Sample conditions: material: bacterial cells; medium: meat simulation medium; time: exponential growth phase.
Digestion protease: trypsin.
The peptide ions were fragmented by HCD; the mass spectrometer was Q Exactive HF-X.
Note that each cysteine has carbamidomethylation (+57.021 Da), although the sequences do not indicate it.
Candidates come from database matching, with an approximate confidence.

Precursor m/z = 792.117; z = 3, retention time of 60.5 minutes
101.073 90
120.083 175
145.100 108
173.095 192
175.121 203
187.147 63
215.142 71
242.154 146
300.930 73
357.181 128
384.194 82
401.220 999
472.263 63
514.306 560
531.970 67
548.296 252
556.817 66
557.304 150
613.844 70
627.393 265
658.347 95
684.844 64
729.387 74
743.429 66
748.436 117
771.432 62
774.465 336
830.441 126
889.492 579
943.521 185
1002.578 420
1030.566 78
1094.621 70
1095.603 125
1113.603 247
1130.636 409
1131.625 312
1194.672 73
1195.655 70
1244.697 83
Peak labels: {"101.073": "Imm-Q", "120.083": "Imm-F", "145.100": "a2", "173.095": "b2", "175.121": "y1", "187.147": "int TL-CO", "215.142": "int TL", "242.154": "int IQ", "357.181": "int QLD", "384.194": "y3-NH3", "401.220": "y3", "472.263": "b9++", "514.306": "y4", "556.817": "y9-H2O++", "557.304": "b11-H2O++", "613.844": "b12-H2O++", "627.393": "y5", "729.387": "b7", "743.429": "b14++", "774.465": "y6", "830.441": "b8", "889.492": "y7", "943.521": "b9", "1002.578": "y8", "1030.566": "b10", "1113.603": "y9-NH3", "1130.636": "y9", "1244.697": "b12"}
Putative peptide: TAIGKEETLSTIQLDFLLPER (90%)
Explained intensity: 81%; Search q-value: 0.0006; Protein's organism: Brochothrix thermosphacta; Measured neutral mass: 2373.329 Da; Stretches of unproven order: T1-A2, I3-E7, T11-I12, P19-E20